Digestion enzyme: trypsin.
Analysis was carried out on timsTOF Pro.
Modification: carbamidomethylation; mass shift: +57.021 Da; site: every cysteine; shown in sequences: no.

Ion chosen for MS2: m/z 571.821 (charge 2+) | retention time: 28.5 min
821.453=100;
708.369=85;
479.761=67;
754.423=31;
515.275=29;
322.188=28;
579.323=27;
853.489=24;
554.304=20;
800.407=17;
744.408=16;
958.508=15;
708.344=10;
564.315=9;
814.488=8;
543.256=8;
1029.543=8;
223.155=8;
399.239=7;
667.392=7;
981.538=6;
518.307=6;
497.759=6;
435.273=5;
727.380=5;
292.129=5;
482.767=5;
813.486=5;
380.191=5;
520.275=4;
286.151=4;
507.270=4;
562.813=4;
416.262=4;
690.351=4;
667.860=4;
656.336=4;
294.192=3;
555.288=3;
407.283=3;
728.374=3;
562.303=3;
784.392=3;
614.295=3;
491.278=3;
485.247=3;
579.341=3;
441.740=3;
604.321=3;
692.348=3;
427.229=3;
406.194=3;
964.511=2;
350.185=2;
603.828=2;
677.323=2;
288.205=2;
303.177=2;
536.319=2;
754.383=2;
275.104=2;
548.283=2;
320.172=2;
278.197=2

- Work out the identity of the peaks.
  y(2)-NH3	286.151
a(3)	294.192
y(2)	303.177
b(3)	322.188
internal HLE	380.191
y(3)-NH3	399.239
y(3)	416.262
b(4)	435.273
y(7)^2	479.761
y(8)^2	515.275
a(5)	536.319
internal HLEY	543.256
y(4)-NH3	562.303
precursor-H2O^2	562.813
b(5)	564.315
y(4)	579.323
y(5)-H2O	690.351
y(5)	708.369
b(6)	727.380
y(6)	821.453
y(7)	958.508
y(8)	1029.543

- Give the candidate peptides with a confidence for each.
  LAHLEYIQR
Confidence in the match: almost certain, 99%
Probably mixed in: YQVSIHEIR [z=2] - y(2) 288.205, b(2) 292.129, y(4) 554.304, y(5) 667.392, b(6) 728.374, y(6) 754.423, y(7) 853.489